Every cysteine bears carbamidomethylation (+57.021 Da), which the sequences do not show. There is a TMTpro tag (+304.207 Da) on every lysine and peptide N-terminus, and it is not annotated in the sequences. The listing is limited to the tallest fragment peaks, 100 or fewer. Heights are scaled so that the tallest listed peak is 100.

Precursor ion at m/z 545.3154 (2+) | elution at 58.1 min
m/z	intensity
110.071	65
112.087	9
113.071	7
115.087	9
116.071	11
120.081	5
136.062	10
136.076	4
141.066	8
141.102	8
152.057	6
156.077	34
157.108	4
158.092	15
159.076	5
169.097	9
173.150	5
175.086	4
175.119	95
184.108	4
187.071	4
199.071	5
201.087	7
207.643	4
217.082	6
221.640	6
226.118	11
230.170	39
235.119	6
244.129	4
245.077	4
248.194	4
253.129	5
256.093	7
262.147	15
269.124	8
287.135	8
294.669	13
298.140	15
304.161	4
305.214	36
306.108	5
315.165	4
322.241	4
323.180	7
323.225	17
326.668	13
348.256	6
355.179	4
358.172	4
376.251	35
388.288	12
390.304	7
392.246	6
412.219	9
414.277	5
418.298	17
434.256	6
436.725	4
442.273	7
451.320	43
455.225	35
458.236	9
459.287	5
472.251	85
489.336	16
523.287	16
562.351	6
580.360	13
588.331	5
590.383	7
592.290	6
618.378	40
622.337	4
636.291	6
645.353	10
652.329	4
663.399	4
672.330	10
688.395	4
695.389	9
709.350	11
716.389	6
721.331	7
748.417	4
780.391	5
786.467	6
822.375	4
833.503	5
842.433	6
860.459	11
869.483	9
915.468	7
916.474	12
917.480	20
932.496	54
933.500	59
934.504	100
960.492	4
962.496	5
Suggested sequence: LAEPAER
Conf.: 0.95
Elemental formula: C41[13C]7H81N11[15N]2O15; Calculated monoisotopic mass: 1088.6151 Da; Error: +1.1 ppm; Matched intensity: 30%; Stretches of unproven order: P4-A5
Fragment assignments:
- imm. R-NH3, 112.09
- y1-H2O, 157.11
- y1-NH3, 158.09
- y1, 175.12
- y2-NH3, 287.14
- internal AEP, 298.14
- y2, 304.16
- cleaved tag, 305.21
- y3-NH3, 358.17
- a1, 390.30
- b1, 418.30
- y4-NH3, 455.23
- y4, 472.25
- b2, 489.34
- a3, 590.38
- b3, 618.38
- y6, 672.33
- b5, 786.47

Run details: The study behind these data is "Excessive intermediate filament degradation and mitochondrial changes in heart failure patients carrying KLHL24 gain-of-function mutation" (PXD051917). This one is from Homo sapiens. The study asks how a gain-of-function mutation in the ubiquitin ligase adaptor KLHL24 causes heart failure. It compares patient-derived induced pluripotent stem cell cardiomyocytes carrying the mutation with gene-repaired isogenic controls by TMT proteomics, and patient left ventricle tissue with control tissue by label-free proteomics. The proteins were cleaved with trypsin. Instrument and fragmentation method: Orbitrap Exploris 480, HCD.